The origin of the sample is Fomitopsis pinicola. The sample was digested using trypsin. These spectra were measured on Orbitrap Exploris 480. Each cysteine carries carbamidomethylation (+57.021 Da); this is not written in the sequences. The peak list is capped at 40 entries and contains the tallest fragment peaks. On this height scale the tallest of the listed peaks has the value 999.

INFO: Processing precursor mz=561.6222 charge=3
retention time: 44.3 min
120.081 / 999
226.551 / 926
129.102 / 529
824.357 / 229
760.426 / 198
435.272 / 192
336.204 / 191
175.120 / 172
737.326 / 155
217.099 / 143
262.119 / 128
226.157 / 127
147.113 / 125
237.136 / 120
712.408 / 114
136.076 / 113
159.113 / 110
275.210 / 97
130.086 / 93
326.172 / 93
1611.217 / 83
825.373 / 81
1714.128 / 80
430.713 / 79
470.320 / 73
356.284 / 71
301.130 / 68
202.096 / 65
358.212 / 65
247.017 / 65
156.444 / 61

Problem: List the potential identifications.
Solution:
1. VHVVPLDVSSEQSMR [0.99]

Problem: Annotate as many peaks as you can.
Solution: [(175.120, "y1"), (237.136, "b2"), (326.172, "PLD internal"), (336.204, "b3"), (435.272, "b4"), (737.326, "y6"), (824.357, "y7")]